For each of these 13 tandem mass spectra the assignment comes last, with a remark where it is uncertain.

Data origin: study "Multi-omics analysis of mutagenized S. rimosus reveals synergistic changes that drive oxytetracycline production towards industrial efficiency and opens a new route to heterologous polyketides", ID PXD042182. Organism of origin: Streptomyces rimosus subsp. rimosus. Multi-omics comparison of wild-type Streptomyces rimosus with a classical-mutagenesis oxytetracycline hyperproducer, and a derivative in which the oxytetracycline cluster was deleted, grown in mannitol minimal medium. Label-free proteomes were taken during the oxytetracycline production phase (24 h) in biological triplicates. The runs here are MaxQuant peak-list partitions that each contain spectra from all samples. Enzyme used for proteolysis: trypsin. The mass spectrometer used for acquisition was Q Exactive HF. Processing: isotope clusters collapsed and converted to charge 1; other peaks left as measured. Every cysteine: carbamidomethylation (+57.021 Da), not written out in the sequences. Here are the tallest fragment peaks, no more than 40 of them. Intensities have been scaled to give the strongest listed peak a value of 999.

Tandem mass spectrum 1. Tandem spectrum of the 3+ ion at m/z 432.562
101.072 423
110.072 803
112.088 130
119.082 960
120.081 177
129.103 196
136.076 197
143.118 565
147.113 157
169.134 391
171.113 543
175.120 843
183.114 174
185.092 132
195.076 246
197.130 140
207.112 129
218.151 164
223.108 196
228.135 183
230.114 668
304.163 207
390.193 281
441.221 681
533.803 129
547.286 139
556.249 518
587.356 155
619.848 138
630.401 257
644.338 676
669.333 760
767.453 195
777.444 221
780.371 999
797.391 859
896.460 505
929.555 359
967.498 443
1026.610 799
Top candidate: TQVAVQLDHER - 99%
Mods: none
Intensity explained: 60%
Bonds covered: 9 of 10
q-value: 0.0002
Fragment ions: 175.120: y1; 304.163: y2; 441.221: y3; 556.249: y4; 669.333: y5; 797.391: y6; 896.460: y7; 967.498: y8; 230.114: b2; 780.371: y6-17; 390.193: y6-18(2+); 143.118: VA-28 internal; 171.113: VA internal; 228.135: QV internal; 101.072: imm. Q; 110.072: imm. H; 112.088: imm. R-17

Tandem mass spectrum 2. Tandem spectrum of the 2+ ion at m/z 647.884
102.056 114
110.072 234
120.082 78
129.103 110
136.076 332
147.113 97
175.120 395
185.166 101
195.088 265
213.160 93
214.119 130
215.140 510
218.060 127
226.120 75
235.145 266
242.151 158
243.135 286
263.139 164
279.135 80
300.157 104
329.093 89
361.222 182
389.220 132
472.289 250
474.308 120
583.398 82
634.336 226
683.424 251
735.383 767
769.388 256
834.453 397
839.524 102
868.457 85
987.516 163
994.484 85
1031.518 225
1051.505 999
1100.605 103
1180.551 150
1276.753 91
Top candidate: VNLERPLALGGR - 90%
Mods: none
Intensity explained: 12%
Bonds covered: 4 of 11
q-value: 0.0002
Fragment ions: 175.120: y1; 683.424: y7; 839.524: y8; 214.119: b2; 102.056: imm. E

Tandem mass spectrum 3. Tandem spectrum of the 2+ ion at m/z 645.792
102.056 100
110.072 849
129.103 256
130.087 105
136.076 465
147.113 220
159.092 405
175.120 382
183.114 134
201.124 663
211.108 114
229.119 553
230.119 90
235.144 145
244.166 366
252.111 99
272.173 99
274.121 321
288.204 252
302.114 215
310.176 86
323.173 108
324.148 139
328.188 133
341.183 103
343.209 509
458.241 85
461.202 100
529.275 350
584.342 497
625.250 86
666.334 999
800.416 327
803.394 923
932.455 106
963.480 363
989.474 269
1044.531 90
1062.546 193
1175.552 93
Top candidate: DWWHHADAPR - 99%
Mods: none
Intensity explained: 51%
Bonds covered: 9 of 9
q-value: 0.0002
Fragment ions: 175.120: y1; 272.173: y2; 343.209: y3; 458.241: y4; 529.275: y5; 666.334: y6; 803.394: y7; 989.474: y8; 1175.552: y9; 302.114: b2; 625.250: b4; 274.121: a2; 324.148: WH internal; 461.202: WHH internal; 110.072: imm. H; 159.092: imm. W

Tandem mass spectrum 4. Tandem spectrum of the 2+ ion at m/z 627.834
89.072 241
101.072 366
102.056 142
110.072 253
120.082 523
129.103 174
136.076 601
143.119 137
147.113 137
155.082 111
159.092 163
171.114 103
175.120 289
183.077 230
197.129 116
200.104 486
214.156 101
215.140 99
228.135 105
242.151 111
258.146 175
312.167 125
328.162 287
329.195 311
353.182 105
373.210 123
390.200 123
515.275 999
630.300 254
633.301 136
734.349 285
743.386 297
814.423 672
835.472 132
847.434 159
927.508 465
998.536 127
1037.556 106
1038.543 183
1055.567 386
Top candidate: AQQLALDWPGR - 99%
Mods: none
Intensity explained: 60%
Bonds covered: 8 of 10
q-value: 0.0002
Fragment ions: 175.120: y1; 329.195: y3; 515.275: y4; 630.300: y5; 743.386: y6; 814.423: y7; 927.508: y8; 1055.567: y9; 200.104: b2; 328.162: b3; 312.167: y3-17; 1037.556: y9-18; 1038.543: y9-17; 183.077: b2-17; 155.082: PG internal; 214.156: QL-28 internal; 242.151: QL internal; 101.072: imm. Q; 159.092: imm. W

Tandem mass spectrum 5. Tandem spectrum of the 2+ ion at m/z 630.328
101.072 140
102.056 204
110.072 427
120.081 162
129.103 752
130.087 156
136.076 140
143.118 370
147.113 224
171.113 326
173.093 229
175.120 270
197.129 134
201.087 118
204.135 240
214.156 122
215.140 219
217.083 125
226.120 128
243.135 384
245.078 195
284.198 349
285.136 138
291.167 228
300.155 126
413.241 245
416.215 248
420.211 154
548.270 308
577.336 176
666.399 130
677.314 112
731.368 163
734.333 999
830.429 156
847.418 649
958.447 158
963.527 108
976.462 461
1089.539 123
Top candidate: GLIEIGEGAEGSK - 99%
Mods: none
Intensity explained: 68%
Bonds covered: 9 of 12
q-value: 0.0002
Fragment ions: 147.113: y1; 291.167: y3; 420.211: y4; 548.270: y6; 677.314: y7; 734.333: y8; 847.418: y9; 976.462: y10; 1089.539: y11; 171.113: b2; 284.198: b3; 413.241: b4; 129.103: y1-18; 130.087: y1-17; 958.447: y10-18; 143.118: a2; 173.093: AE-28 internal; 201.087: AE internal; 215.140: IE-28 internal; 243.135: IE internal; 300.155: EIG internal; 102.056: imm. E

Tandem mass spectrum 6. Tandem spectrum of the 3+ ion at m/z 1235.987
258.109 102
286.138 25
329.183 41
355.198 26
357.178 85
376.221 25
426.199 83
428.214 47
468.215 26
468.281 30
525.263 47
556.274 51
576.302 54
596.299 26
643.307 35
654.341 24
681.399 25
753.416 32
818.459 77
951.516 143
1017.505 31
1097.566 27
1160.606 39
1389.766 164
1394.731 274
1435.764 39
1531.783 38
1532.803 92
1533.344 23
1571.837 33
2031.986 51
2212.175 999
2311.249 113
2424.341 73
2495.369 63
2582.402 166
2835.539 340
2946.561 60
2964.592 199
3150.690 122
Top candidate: ADAVAQSVEGPVSALVPASALQLHPHATVVVDEAAASK - 90%
Mods: none
Intensity explained: 79%
Bonds covered: 17 of 37
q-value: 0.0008
Fragment ions: 376.221: y4; 576.302: y6; 1394.731: y14; 1531.783: y15; 2212.175: y22; 2311.249: y23; 2424.341: y24; 2495.369: y25; 2582.402: y26; 1389.766: y28(2+); 2835.539: y29; 2964.592: y30; 3150.690: y32; 258.109: b3; 357.178: b4; 428.214: b5; 556.274: b6; 643.307: b7; 2946.561: y30-18; 329.183: a4; 286.138: DAV internal; 355.198: PVSA internal; 468.281: PVSAL internal

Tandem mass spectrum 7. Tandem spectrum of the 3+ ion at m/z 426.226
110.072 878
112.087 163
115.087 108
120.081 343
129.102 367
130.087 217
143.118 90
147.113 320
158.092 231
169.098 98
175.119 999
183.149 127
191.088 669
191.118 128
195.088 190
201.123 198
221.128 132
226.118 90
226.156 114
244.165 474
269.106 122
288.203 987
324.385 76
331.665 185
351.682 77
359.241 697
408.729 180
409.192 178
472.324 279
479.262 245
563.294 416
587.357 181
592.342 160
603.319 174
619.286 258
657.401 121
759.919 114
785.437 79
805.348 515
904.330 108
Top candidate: AFREDADLALR - 99%
Mods: none
Intensity explained: 45%
Bonds covered: 7 of 10
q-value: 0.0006
Fragment ions: 175.119: y1; 288.203: y2; 359.241: y3; 472.324: y4; 587.357: y5; 603.319: y10(2+); 619.286: b5; 805.348: b7; 158.092: y1-17; 191.118: a2; 112.087: imm. R-17; 120.081: imm. F

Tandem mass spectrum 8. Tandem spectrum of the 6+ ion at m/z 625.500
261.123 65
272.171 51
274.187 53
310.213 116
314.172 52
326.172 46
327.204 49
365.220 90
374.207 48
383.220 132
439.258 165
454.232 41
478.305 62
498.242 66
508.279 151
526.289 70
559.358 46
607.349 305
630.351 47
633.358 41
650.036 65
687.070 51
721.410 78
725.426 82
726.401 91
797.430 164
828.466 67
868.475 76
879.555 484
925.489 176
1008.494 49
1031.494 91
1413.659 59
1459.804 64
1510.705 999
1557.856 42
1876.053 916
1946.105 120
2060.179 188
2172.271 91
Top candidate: AVPYLAALGVSHLHLSPVLEAVPGSTHGYDVVDHAR - 60% / another sequence or form - 40%
Fragment ions: 383.220: y3; 498.242: y4; 1031.494: y9; 1413.659: y13; 1510.705: y14; 925.489: b28(3+); 310.213: PVL internal; 314.172: LEA internal; 374.207: PYL internal; 439.258: PVLE internal

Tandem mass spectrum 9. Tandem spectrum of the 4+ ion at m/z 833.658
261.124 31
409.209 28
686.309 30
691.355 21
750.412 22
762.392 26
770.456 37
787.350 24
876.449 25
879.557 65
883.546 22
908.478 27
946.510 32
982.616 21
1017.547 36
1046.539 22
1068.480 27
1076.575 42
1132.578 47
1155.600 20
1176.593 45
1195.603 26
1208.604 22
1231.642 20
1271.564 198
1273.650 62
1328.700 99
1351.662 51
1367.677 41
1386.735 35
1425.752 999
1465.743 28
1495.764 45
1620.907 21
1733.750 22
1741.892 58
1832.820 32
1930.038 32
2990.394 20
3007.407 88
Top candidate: LPLPDLTAGEHELLVETTMPYSHTGEGMHR - 90%
Mods: none
Intensity explained: 20%
Bonds covered: 8 of 29
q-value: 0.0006
Fragment ions: 686.309: y6; 787.350: y7; 1271.564: y11; 1733.750: y15; 1832.820: y16; 1273.650: b12; 1386.735: b13; 750.412: b14(2+); 1930.038: b18; 2990.394: y27-18; 1195.603: b22-18(2+)

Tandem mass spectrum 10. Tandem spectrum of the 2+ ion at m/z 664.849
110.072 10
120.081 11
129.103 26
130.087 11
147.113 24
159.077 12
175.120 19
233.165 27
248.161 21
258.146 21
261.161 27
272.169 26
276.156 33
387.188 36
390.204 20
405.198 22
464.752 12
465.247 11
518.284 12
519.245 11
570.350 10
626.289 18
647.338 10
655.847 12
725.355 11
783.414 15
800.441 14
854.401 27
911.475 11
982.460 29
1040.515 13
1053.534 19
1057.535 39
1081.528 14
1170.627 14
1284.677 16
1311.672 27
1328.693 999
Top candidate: SAIEQTEAARPR - 90%
Mods: none
Intensity explained: 68%
Bonds covered: 6 of 11
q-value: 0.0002
Fragment ions: 175.120: y1; 570.350: y5; 800.441: y7; 464.752: y8(2+); 1170.627: y10; 159.077: b2; 1057.535: b10; 783.414: y7-17; 911.475: y8-17; 655.847: parent-18(2+); 1328.693: parent

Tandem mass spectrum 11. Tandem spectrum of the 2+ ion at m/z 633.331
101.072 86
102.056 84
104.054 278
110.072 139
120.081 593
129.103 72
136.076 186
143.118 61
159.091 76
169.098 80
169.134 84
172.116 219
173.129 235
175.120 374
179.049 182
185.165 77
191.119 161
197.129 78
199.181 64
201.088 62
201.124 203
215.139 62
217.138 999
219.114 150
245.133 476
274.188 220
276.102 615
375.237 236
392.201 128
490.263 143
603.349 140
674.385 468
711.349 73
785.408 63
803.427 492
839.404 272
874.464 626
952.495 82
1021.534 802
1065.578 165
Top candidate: MLFAEALDTVR - 99%
Mods: none
Intensity explained: 72%
Bonds covered: 9 of 10
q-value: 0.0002
Fragment ions: 175.120: y1; 274.188: y2; 375.237: y3; 490.263: y4; 603.349: y5; 674.385: y6; 803.427: y7; 874.464: y8; 1021.534: y9; 245.133: b2; 392.201: b3; 217.138: a2; 173.129: TV-28 internal; 191.119: FA-28 internal; 201.088: AE internal; 201.124: TV internal; 219.114: FA internal; 102.056: imm. E; 104.054: imm. M; 120.081: imm. F

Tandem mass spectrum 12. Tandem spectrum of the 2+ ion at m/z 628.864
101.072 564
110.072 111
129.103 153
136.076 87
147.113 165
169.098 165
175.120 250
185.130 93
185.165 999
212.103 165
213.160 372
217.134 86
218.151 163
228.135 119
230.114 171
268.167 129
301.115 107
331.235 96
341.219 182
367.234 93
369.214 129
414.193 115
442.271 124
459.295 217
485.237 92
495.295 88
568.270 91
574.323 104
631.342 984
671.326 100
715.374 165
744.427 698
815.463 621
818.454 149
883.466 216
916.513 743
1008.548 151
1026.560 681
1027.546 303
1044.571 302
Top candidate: LVQTAIGDQLAK - 99%
Mods: none
Intensity explained: 79%
Bonds covered: 10 of 11
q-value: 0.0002
Fragment ions: 147.113: y1; 218.151: y2; 331.235: y3; 459.295: y4; 574.323: y5; 631.342: y6; 744.427: y7; 815.463: y8; 916.513: y9; 1044.571: y10; 213.160: b2; 341.219: b3; 442.271: b4; 129.103: y1-18; 1026.560: y10-18; 1027.546: y10-17; 495.295: b5-18; 185.165: a2; 185.130: AI internal; 212.103: QT-18 internal; 228.135: VQ internal; 230.114: QT internal; 301.115: GDQ internal; 101.072: imm. Q

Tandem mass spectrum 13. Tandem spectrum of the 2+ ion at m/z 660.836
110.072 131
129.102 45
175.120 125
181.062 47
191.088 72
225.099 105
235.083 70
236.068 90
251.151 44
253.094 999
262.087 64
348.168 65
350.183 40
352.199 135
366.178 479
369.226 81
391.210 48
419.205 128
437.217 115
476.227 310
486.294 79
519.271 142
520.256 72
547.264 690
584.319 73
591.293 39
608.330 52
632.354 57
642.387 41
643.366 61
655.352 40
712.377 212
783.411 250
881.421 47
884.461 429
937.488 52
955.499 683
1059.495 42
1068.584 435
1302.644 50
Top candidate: DHLATAGAGSAPPR - 99%
Mods: none
Intensity explained: 71%
Bonds covered: 10 of 13
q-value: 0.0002
Fragment ions: 175.120: y1; 369.226: y3; 584.319: y6; 655.352: y7; 712.377: y8; 783.411: y9; 884.461: y10; 955.499: y11; 1068.584: y12; 253.094: b2; 366.178: b3; 437.217: b4; 881.421: b10; 352.199: y3-17; 937.488: y11-18; 235.083: b2-18; 348.168: b3-18; 419.205: b4-18; 520.256: b5-18; 591.293: b6-18; 225.099: a2; 251.151: HL internal; 110.072: imm. H